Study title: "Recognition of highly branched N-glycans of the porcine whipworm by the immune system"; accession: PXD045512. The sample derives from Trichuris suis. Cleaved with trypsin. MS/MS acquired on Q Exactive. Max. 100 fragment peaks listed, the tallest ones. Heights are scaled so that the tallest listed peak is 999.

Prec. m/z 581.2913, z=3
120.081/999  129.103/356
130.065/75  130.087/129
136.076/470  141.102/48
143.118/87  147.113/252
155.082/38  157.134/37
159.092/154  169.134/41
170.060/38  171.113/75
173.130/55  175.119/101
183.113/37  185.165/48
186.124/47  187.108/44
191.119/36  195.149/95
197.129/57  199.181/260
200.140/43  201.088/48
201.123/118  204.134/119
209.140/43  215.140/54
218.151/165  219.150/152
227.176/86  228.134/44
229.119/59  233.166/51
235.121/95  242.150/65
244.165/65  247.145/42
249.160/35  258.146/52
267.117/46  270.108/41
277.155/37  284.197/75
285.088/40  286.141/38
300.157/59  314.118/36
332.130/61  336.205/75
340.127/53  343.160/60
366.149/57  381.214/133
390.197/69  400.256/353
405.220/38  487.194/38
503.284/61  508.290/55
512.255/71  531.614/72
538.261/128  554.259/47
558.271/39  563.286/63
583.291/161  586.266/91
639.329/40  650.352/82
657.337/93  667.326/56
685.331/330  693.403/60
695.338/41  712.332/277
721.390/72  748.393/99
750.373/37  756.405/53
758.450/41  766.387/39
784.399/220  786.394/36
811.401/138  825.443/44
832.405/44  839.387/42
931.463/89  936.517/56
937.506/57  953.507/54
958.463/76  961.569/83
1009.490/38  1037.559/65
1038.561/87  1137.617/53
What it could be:
  VVHSDFVFVEAMYAK | very strong
Elemental formula: C82H120N18O22S | Calculated monoisotopic mass: 1740.8545 Da | Cleavages seen: 11 of 14 | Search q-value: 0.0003 | Protein: NADH dehydrogenase [ubiquinone] 1 alpha subcomplex subunit 10, mitochondrial (M513_01559, A0A085NAR4) | Position in protein: 91-105 | Precursor neutral mass: 1740.852 Da | Order not shown by the fragments: V1-H3, S4-D5
Peak assignments:
  120.081 imm F
  129.103 y1-H2O
  130.087 y1-NH3
  136.076 imm Y
  147.113 y1
  200.140 y2-H2O
  201.088 int. EA
  201.123 y2-NH3
  218.151 y2
  219.150 int. FV-CO
  229.119 int. VE
  247.145 int. FV
  300.157 int. VEA
  314.118 int. EAM-H2O
  332.130 int. EAM
  336.205 b3
  340.127 int. HSD
  366.149 int. AMY
  381.214 y3
  405.220 b4-H2O
  487.194 int. HSDF
  512.255 y4
  538.261 b5
  583.291 y5
  657.337 a6
  667.326 b6-H2O
  685.331 b6
  712.332 y6
  756.405 a7
  766.387 b7-H2O
  784.399 b7
  811.401 y7
  931.463 b8
  958.463 y8